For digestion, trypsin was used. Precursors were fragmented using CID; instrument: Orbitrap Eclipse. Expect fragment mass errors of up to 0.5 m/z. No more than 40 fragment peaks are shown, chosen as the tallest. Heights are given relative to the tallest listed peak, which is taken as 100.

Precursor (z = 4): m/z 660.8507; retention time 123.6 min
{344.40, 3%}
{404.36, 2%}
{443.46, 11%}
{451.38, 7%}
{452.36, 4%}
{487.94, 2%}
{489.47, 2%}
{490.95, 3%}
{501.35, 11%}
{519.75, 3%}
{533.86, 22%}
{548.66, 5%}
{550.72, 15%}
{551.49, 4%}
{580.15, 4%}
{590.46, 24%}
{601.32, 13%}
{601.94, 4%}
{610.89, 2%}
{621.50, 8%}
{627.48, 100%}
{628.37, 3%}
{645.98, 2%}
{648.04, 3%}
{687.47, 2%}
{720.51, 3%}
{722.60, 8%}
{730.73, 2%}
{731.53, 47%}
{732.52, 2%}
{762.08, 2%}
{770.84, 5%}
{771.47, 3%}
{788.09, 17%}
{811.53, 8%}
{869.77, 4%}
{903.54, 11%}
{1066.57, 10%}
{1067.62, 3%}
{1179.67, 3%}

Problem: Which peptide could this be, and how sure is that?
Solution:
1) (+304.21)-VEGPSEYIMETVDAQHVK(+304.21) (prob. 99%)

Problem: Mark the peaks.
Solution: [(731.53, "y10^2"), (590.46, "b3"), (533.86, "b7^2"), (788.09, "y11^2"), (601.32, "y8^2"), (903.54, "b6"), (501.35, "y6^2"), (1066.57, "b7"), (811.53, "b12-H2O^2"), (722.60, "y10-H2O^2"), (451.38, "y1"), (770.84, "b11^2"), (1067.62, "b7 M+1"), (720.51, "b10^2"), (1179.67, "b8"), (762.08, "b11-H2O^2"), (404.36, "b1")]

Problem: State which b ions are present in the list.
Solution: b1, b3, b6, b7, b8, b10 and b11.

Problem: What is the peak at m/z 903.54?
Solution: Assignment for m/z 903.54: b6, i.e. the first 6 residues (VEGPSE), charge 1+.

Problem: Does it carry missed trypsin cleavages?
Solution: None present.

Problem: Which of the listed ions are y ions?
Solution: y1, y6, y8, y10 and y11.